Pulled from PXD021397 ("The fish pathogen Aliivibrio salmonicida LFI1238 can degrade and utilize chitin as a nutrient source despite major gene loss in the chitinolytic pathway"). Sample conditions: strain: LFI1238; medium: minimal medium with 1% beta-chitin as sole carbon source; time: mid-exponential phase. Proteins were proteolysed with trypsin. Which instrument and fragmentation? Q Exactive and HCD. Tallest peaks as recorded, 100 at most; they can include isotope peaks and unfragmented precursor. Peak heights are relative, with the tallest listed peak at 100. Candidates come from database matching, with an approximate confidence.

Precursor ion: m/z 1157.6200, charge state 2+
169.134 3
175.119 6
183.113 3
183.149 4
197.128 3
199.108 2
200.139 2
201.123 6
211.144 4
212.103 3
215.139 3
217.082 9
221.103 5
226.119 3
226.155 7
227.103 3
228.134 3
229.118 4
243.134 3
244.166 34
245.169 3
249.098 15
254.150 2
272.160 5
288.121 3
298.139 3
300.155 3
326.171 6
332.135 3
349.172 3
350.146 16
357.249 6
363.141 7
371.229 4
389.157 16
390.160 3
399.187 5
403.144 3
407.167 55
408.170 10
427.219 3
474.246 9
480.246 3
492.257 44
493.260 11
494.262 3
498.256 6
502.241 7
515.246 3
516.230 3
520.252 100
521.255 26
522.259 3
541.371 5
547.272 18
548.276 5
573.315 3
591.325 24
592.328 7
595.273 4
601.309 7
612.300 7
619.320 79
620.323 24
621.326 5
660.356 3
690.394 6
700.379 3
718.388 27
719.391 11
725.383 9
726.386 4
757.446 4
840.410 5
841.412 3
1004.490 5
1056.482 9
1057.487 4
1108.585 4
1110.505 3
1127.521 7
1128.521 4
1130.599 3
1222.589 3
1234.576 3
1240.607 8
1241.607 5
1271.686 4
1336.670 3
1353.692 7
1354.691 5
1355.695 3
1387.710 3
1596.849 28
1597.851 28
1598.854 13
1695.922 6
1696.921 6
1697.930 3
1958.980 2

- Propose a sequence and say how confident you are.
  [Gln->pyro-Glu]-QHTGLVVPLDTANIDTDAIIPK 99%

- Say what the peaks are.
  169.134 → VP-CO internal
183.149 → PL-CO internal
197.128 → VP internal
200.139 → NI-CO internal
201.123 → LD-CO internal
211.144 → PL internal
217.082 → DT internal
221.103 → a2
226.155 → y2-H2O
228.134 → NI internal
229.118 → LD internal
244.166 → y2
245.169 → y2 13C
249.098 → b2
254.150 → TGL-H2O internal
272.160 → TGL internal
288.121 → DTA internal
300.155 → DAI internal
326.171 → PLD internal
332.135 → b3-H2O
350.146 → b3
357.249 → y3
371.229 → TGLV internal
389.157 → b4-H2O
390.160 → b4-H2O 13C
403.144 → DTDA internal
407.167 → b4
408.170 → b4 13C
427.219 → PLDT internal
492.257 → a5
493.260 → a5 13C
494.262 → a5 13C2
498.256 → PLDTA internal
502.241 → b5-H2O
520.252 → b5
521.255 → b5 13C
522.259 → b5 13C2
541.371 → y5
591.325 → a6
592.328 → a6 13C
601.309 → b6-H2O
612.300 → PLDTAN internal
619.320 → b6
620.323 → b6 13C
621.326 → b6 13C2
690.394 → a7
700.379 → b7-H2O
718.388 → b7
719.391 → b7 13C
757.446 → y7
1271.686 → y12
1596.849 → y15
1597.851 → y15 13C
1598.854 → y15 13C2
1695.922 → y16
1696.921 → y16 13C
1697.930 → y16 13C2